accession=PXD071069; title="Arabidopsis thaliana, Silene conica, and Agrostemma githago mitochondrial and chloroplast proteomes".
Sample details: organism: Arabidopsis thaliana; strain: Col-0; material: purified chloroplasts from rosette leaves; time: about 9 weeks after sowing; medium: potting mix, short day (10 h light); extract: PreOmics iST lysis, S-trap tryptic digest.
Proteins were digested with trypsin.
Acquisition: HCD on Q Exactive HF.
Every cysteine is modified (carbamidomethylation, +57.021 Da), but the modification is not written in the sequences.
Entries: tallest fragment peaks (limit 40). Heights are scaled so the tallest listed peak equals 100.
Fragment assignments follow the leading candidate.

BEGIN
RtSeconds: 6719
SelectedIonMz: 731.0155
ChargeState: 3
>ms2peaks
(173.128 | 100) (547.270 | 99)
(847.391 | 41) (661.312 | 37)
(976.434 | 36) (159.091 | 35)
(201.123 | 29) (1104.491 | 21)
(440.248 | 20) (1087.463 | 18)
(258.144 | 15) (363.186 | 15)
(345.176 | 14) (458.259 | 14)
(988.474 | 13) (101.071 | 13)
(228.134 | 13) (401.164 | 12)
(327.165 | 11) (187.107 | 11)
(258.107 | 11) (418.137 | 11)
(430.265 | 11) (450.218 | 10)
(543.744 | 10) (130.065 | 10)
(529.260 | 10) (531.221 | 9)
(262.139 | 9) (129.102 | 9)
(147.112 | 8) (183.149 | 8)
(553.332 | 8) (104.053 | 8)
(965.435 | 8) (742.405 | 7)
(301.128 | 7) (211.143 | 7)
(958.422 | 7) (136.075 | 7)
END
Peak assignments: 147.112 [y1+]; 262.139 [y2+]; 363.186 [y3+]; 450.218 [y4+]; 547.270 [y5+]; 661.312 [y6+]; 847.391 [y7+]; 976.434 [y8+]; 1104.491 [y9+]; 201.123 [b2+]; 345.176 [b4+]; 458.259 [b5+]; 742.405 [b8+]; 988.474 [b10+]; 129.102 [y1-H2O+]; 529.260 [y5-H2O+]; 958.422 [y8-H2O+]; 1087.463 [y9-NH3+]; 543.744 [y9-H2O++]; 327.165 [b4-H2O+]; 440.248 [b5-H2O+]; 553.332 [b6-H2O+]; 173.128 [a2+]; 430.265 [a5+]; 187.107 [internal-VS]; 228.134 [internal-IN]; 258.107 [internal-QE]; 258.144 [internal-SGI]; 301.128 [internal-WN]; 401.164 [internal-PSTD]; 418.137 [internal-NGMD]; 101.071 [Imm-Q]; 104.053 [Imm-M]; 159.091 [Imm-W]
Proposed peptides:
* TVSGIINGMDVQEWNPSTDK | 0.98
Modifications: none; Chemical formula: C93H147N25O34S; Monoisotopic mass: 2190.0263 Da; Share of listed intensity explained: 93%; Cleavages seen: 14 of 19; Observed mass: 2190.025 Da; Residues the ladder does not order: T1-V2, S3-G4, I6-G8, M9-D10